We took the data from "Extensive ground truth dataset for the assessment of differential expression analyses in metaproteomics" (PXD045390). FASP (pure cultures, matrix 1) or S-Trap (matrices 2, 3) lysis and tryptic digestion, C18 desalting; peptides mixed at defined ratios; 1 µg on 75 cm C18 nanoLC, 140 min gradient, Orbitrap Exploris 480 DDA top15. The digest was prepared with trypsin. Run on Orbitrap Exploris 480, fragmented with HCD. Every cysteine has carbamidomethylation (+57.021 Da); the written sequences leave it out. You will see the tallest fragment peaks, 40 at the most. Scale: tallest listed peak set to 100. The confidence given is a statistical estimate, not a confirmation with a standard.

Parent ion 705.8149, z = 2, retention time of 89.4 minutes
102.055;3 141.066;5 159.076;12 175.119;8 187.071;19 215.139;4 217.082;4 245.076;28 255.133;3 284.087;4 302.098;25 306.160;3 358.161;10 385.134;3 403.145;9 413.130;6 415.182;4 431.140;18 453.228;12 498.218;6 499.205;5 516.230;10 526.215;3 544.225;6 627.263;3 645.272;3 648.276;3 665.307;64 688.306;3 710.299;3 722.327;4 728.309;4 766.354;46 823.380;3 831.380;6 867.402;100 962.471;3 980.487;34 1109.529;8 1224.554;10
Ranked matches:
1. GEDELTTPDFMR (99%)
Modifications: none
Chemical formula: C59H91N15O23S
Monoisotopic mass: 1409.6133 Da
Error: +1.4 ppm
Share of listed intensity explained: 92%
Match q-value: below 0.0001
Order not shown by the fragments: G1-E2, P8-D9
Ions assigned:
102.055;3 [imm E] 141.066;5 [none] 159.076;12 [a2] 175.119;8 [y1] 187.071;19 [b2] 215.139;4 [int. LT] 217.082;4 [int. ED-CO] 245.076;28 [int. ED] 255.133;3 [none] 284.087;4 [b3-H2O] 302.098;25 [b3] 306.160;3 [y2] 358.161;10 [int. DEL] 385.134;3 [none] 403.145;9 [a4] 413.130;6 [b4-H2O] 415.182;4 [int. TTPD] 431.140;18 [b4] 453.228;12 [y3] 498.218;6 [none] 499.205;5 [none] 516.230;10 [a5] 526.215;3 [b5-H2O] 544.225;6 [b5] 627.263;3 [b6-H2O] 645.272;3 [b6] 648.276;3 [y5-NH3] 665.307;64 [y5] 688.306;3 [none] 710.299;3 [none] 722.327;4 [none] 728.309;4 [b7-H2O] 766.354;46 [y6] 823.380;3 [none] 831.380;6 [none] 867.402;100 [y7] 962.471;3 [y8-H2O] 980.487;34 [y8] 1109.529;8 [y9] 1224.554;10 [y10]